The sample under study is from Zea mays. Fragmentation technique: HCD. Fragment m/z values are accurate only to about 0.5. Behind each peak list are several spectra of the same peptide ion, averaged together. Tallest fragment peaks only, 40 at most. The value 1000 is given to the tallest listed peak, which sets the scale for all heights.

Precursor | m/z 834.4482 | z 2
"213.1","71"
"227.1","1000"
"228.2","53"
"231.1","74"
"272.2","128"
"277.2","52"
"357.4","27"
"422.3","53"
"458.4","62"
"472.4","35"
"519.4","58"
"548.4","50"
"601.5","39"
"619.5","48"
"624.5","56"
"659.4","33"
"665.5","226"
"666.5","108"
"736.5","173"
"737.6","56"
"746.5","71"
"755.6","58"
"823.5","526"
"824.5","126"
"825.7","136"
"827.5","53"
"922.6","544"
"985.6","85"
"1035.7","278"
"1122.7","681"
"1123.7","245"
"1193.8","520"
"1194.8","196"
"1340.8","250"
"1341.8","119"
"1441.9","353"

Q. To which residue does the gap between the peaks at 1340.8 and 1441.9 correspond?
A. The two peaks differ by 101.1; this matches threonine (T), residue mass 101.0.

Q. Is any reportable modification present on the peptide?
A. No.

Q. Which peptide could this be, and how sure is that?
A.
- PETFASLVSALLYEK	confident

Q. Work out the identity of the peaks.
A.
227.1	b2
1122.7	y10
922.6	y8
823.5	y7
1193.8	y11
1441.9	y13
1035.7	y9
1340.8	y12
1123.7	y10 M+1
665.5	y5
1194.8	y11 M+1
736.5	y6
825.7	prec-H2O++
824.5	y7 M+1
1341.8	y12 M+1
666.5	y5 M+1
985.6	b10-H2O
746.5	b7
458.4	b4-NH3
737.6	y6 M+1
827.5	b8-H2O
422.3	y3-NH3